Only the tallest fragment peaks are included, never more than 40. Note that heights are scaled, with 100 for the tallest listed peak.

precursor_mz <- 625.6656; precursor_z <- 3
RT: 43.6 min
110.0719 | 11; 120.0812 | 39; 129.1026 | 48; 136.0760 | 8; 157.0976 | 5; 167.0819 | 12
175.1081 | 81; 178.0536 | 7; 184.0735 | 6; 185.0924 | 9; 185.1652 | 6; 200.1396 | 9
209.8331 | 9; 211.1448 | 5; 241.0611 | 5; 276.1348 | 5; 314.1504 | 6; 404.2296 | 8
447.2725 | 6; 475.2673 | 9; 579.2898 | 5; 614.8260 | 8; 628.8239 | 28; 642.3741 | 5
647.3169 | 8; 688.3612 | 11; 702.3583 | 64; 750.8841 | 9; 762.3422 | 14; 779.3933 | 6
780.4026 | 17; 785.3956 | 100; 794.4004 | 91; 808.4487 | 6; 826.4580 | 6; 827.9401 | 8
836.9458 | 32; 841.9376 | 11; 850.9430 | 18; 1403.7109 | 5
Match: KAGFAGDDAPRAVFPSIVG
Conf.: high
Alternative assignments: nothing close
Formula: C85H131N23O25 | Monoisotopic mass: 1873.9686 Da | Share of listed intensity explained: 72% | Backbone bonds with an ion: 11 of 18 | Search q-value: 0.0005
Assigned peaks: 120.0812 F immonium, 157.0976 y2-H2O, 167.0819 int PS-H2O, 175.1081 y2, 185.0924 int PS, 200.1396 b2, 276.1348 int AGF, 404.2296 b4, 447.2725 a5, 475.2673 b5, 579.2898 b12++, 628.8239 b13++, 647.3169 b7, 702.3583 b14++, 750.8841 b15++, 762.3422 b8, 785.3956 b16-H2O++, 794.4004 b16++, 841.9376 b17-H2O++, 850.9430 b17++, 1403.7109 b14

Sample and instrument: Taxon: Macrostomum lignano. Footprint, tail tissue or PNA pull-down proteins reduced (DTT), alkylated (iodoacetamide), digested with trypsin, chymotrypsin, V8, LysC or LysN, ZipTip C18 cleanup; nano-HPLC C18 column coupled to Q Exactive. Recorded for this sample: strain: DV1; material: tail tissue; extract: deglycosylated. Protease used: Lys-N. Acquisition: HCD on Q Exactive.